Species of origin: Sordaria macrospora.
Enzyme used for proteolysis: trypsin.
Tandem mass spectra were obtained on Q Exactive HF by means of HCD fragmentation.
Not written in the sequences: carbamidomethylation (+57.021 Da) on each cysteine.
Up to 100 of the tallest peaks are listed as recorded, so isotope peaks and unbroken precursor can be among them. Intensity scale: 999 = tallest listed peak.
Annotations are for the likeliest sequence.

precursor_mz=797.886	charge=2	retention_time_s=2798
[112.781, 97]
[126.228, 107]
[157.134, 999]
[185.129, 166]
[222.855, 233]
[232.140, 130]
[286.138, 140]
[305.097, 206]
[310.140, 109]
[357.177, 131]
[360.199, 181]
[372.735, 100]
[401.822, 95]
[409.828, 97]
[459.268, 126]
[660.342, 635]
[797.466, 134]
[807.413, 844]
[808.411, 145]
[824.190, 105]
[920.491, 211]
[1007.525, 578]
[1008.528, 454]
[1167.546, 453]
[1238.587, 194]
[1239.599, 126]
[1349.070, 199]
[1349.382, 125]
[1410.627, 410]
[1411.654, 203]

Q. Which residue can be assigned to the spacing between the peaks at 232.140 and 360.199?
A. The step is 128.059; glutamine (Q) has residue mass 128.059 and matches it.

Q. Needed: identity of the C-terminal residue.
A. Arginine (R)

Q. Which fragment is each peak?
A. 157.13 (a_2) | 185.13 (b_2) | 232.14 (y_2) | 286.14 (internal IGD) | 357.18 (b_4) | 360.20 (y_3) | 459.27 (y_4) | 660.34 (y_6) | 807.41 (y_7) | 808.41 (y_7 isotope) | 920.49 (y_8) | 1007.53 (y_9) | 1008.53 (y_9 isotope) | 1167.55 (y_10) | 1238.59 (y_11) | 1239.60 (y_11 isotope) | 1410.63 (y_13)

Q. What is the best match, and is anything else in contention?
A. AIGDACSLFSNVQGR
Est. probability: 99%
Could also be: none